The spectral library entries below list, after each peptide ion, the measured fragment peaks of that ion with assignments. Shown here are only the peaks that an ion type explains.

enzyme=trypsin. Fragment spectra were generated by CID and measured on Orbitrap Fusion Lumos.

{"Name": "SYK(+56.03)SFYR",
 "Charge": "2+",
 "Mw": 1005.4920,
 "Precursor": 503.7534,
 "msms": [[223.108, 515, "a2"], [251.101, 123, "b2"], [338.181, 130, "y2"], [378.706, 544, "y5^2+"], [435.223, 497, "b3"], [485.246, 165, "y3"], [494.751, 489, "precursor-H2O^2+"], [572.283, 939, "y4"], [756.404, 1000, "y5"]]}
Est. probability: 90%

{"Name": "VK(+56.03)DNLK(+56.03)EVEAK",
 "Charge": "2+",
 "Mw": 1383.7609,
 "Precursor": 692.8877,
 "msms": [[218.149, 33, "y2"], [284.197, 129, "b2"], [329.182, 54, "y3-H2O"], [347.192, 104, "y3"], [399.224, 63, "b3"], [446.262, 87, "y4"], [527.282, 34, "K(+56.03)DNL internal"], [575.303, 167, "y5"], [626.352, 76, "b5"], [634.346, 46, "y10-H2O^2+"], [643.354, 316, "y10^2+"], [683.884, 123, "precursor-H2O^2+"], [684.370, 52, "precursor-NH3^2+"], [759.425, 194, "y6"], [810.473, 60, "b6"], [872.510, 101, "y7"], [939.514, 68, "b7"], [986.549, 204, "y8"], [1021.554, 42, "b8-NH3"], [1038.584, 105, "b8"], [1101.578, 1000, "y9"], [1167.625, 99, "b9"], [1238.670, 56, "b10"]]}
Est. probability: 85%

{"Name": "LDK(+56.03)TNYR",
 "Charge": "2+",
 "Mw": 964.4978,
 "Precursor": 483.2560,
 "msms": [[175.119, 65, "y1"], [201.123, 48, "a2"], [229.118, 104, "b2"], [300.155, 23, "DK(+56.03) internal"], [338.182, 120, "y2"], [360.195, 86, "y5-H2O^2+"], [369.200, 683, "y5^2+"], [395.229, 19, "b3-H2O"], [413.239, 394, "b3"], [417.708, 47, "y6-H2O^2+"], [426.714, 233, "y6^2+"], [452.225, 270, "y3"], [474.250, 1000, "precursor-H2O^2+"], [474.742, 75, "precursor-NH3^2+"], [496.276, 52, "b4-H2O"], [514.287, 51, "b4"], [553.272, 742, "y4"], [610.319, 19, "b5-H2O"], [628.329, 26, "b5"], [719.382, 17, "y5-H2O"], [737.393, 613, "y5"], [773.381, 20, "b6-H2O"], [791.392, 36, "b6"], [834.408, 38, "y6-H2O"], [852.419, 314, "y6"]]}
Est. probability: 90%

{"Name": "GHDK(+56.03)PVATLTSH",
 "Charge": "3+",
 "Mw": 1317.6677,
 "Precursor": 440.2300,
 "msms": [[156.077, 98, "y1"], [279.647, 74, "y5^2+"], [296.147, 72, "b5^2+"], [344.157, 189, "y3"], [345.682, 191, "b6^2+"], [381.200, 208, "b7^2+"], [422.719, 203, "b8-H2O^2+"], [431.727, 125, "b8^2+"], [434.226, 1000, "precursor-H2O^3+"], [457.241, 218, "y4"], [479.260, 103, "b9-H2O^2+"], [488.265, 73, "b9^2+"], [558.289, 396, "y5"], [573.299, 112, "b11-H2O^2+"], [611.315, 89, "y6-H2O"], [629.326, 262, "y6"], [690.360, 97, "b6"], [761.395, 89, "b7"]]}
Est. probability: 90%